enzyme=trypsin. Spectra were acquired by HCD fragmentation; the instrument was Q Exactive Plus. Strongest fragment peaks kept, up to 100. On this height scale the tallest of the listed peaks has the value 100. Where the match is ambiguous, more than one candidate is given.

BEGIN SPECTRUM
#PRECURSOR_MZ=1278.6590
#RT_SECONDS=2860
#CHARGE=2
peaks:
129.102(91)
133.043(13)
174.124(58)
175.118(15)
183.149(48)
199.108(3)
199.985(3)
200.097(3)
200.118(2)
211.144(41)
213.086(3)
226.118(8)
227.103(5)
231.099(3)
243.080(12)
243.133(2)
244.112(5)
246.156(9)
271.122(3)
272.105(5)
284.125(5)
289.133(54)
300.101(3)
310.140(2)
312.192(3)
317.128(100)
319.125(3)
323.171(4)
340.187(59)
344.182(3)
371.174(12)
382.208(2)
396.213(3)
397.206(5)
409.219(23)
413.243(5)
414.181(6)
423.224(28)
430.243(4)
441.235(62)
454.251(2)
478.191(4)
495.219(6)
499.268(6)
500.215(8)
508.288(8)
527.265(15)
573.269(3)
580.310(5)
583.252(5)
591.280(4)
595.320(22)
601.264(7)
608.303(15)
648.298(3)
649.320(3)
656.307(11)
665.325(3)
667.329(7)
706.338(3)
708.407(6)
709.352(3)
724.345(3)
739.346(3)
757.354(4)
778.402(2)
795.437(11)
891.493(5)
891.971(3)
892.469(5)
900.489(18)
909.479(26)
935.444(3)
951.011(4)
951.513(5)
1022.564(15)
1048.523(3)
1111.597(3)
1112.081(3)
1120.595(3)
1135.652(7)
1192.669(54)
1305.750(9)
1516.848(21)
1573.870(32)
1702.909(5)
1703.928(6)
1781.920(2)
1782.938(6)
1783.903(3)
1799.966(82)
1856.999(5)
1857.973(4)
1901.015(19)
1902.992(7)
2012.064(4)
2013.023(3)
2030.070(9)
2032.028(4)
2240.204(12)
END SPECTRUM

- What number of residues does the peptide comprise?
  23 residues.

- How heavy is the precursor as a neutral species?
  The m/z less the proton mass (1.00728), all multiplied by 2, is 2555.303 Da.

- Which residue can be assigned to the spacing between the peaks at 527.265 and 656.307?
  The residue mass of glutamate (E) is 129.043, which matches the gap of 129.042.

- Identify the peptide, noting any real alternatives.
  (+57.02)-VC(+57.02)PIETPEGPNIGLINSLSVYAR [very likely, 85%] / something unlisted [long shot, 15%]

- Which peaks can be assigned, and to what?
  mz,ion
129.102,a_1
133.043,imm(C(cam))
175.118,y_1
183.149,int. PI-CO
199.108,int. TP
211.144,int. PI
213.086,int. ET-H2O
227.103,int. PE
231.099,int. ET
243.133,int. IE
246.156,y_2
284.125,int. PEG
289.133,a_2
317.128,b_2
340.187,int. PIE
344.182,int. IET
371.174,int. C(+57.02)PI
382.208,int. GPNI
409.219,y_3
414.181,b_3
441.235,int. PIET
495.219,int. PEGPN
499.268,a_4
500.215,int. C(+57.02)PIE
508.288,y_4
527.265,b_4
595.320,y_5
608.303,int. PEGPNI
656.307,b_5
667.329,int. PIETPE
708.407,y_6
739.346,b_6-H2O
757.354,b_6
778.402,y_7-NH3
795.437,y_7
891.971,y_17-NH3^2
892.469,y_17-NH3^2+i
900.489,y_17^2
909.479,y_8
951.011,y_18^2
951.513,y_18^2+i
1022.564,y_9
1111.597,y_21-H2O^2
1112.081,y_21-NH3^2
1120.595,y_21^2
1135.652,y_10
1192.669,y_11
1305.750,y_12
1516.848,y_14
1573.870,y_15
1702.909,y_16
1782.938,y_17-NH3
1799.966,y_17
1901.015,y_18
2013.023,y_19-NH3
2030.070,y_19
2240.204,y_21

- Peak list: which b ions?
  b2, b3, b4, b5 and b6.

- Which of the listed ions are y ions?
  y1, y2, y3, y4, y5, y6, y7, y8, y9, y10, y11, y12, y14, y15, y16, y17, y18, y19 and y21.